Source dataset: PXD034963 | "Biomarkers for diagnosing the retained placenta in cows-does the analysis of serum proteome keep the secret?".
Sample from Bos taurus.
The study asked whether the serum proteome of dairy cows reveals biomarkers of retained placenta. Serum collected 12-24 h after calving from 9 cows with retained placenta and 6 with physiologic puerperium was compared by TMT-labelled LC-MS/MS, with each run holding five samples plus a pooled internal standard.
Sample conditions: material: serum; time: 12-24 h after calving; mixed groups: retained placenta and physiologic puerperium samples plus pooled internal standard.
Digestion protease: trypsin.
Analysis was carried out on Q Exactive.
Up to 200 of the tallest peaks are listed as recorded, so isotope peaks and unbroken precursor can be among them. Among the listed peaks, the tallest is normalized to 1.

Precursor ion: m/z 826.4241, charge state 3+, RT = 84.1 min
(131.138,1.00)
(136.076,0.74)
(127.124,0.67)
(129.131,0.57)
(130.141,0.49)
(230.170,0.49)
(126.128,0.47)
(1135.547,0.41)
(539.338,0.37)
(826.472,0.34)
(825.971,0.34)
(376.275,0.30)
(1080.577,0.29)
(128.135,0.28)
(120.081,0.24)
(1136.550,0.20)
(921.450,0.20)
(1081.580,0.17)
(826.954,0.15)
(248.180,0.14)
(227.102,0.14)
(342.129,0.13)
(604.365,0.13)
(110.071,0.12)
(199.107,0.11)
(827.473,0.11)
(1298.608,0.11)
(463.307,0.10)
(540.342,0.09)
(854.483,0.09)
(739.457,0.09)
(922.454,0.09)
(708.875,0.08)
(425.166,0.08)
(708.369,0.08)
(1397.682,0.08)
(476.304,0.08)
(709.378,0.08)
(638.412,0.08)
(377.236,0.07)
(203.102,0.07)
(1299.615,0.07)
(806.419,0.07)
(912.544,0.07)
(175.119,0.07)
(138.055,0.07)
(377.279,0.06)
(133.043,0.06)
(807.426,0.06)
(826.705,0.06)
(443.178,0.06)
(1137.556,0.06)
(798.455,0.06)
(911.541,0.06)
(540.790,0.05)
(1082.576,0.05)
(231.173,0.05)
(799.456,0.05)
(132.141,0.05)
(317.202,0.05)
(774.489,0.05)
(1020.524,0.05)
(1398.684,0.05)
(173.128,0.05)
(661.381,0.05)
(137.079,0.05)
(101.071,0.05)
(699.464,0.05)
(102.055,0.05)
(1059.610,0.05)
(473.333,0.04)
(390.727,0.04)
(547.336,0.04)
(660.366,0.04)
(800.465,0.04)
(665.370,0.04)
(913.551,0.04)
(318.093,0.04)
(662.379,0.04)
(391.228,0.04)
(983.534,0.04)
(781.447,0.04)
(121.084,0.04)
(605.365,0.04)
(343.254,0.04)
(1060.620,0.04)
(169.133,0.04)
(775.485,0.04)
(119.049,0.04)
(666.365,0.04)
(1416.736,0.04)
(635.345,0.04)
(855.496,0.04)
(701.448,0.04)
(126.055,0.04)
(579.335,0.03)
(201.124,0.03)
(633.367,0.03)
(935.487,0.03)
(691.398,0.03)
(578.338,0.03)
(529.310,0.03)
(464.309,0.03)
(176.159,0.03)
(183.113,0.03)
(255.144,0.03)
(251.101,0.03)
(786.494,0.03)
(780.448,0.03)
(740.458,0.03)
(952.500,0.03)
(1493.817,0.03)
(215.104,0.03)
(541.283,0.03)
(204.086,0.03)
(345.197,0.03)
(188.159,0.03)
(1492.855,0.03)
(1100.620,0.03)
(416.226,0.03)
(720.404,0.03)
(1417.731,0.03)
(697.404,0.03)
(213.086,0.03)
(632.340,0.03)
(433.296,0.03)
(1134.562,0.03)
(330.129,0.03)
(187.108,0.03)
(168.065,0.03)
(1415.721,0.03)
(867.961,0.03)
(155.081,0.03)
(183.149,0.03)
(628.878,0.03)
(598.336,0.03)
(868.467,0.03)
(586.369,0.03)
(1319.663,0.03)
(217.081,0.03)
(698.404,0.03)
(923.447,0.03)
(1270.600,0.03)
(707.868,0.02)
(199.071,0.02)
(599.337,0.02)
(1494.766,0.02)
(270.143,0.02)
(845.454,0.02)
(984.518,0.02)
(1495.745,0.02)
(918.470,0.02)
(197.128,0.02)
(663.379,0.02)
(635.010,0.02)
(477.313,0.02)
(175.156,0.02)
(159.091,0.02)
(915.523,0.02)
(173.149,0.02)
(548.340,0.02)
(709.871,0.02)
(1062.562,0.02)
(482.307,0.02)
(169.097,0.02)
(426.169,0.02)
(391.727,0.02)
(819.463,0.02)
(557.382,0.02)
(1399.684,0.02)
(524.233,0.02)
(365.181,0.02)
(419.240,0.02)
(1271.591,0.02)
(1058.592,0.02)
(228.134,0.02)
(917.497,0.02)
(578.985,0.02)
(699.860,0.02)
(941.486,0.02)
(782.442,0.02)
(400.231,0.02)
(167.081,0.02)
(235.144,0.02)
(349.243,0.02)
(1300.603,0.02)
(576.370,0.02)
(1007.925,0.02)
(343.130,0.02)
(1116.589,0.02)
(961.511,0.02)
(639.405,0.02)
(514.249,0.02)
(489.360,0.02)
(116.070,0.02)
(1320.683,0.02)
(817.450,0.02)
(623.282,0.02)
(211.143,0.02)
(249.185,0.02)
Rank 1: [TMT6plex]-FVQSDDVDYVPEDTVYK[TMT6plex] (0.99)
Modifications: a TMT 6/10/11-plex tag on the N-terminus and a TMT 6/10/11-plex tag on K17 | Calculated mass: 2476.2415 Da | Error: +3.6 ppm | Intensity explained: 64% | Backbone bonds with an ion: 16 of 16 | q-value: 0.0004 | Source protein: Coagulation factor V (F5, Q28107) | Position in protein: 1587-1603 | Taxon: Bos taurus
Interpreted peaks: 101.071 imm. Q, 102.055 imm. E, 120.081 imm. F, 121.084 imm. F isotope, 126.128 reporter, 127.124 reporter, 128.135 reporter, 129.131 reporter, 130.141 reporter, 131.138 reporter, 132.141 reporter isotope, 136.076 imm. Y, 137.079 imm. Y isotope, 169.133 internal VP-CO, 173.128 internal TV-CO, 183.113 internal TV-H2O, 187.108 internal DV-CO, 197.128 internal VP, 199.071 internal DT-H2O, 199.107 internal PE-CO, 201.124 internal TV, 215.104 internal DV, 217.081 internal DT, 227.102 internal PE, 228.134 internal VQ, 230.170 intact tag, 231.173 intact tag isotope, 318.093 internal SDD, 330.129 internal DDV, 342.129 internal PED, 343.130 internal PED isotope, 349.243 a1, 376.275 y1, 377.236 b1, 377.279 y1 isotope, 443.178 internal PEDT, 476.304 b2, 539.338 y2, 540.342 y2 isotope, 540.790 y7++, 576.370 a3, 604.365 b3, 605.365 b3 isotope, 638.412 y3, 691.398 b4, 739.457 y4, 740.458 y4 isotope, 806.419 b5, 807.426 b5 isotope, 854.483 y5, 921.450 b6, 922.454 b6 isotope, 983.534 y6, 1020.524 b7, 1062.562 y7-H2O, 1080.577 y7, 1081.580 y7 isotope, 1082.576 y7 2nd isotope, 1135.547 b8, 1136.550 b8 isotope, 1137.556 b8 2nd isotope, 1298.608 b9, 1299.615 b9 isotope, 1397.682 b10, 1398.684 b10 isotope, 1399.684 b10 2nd isotope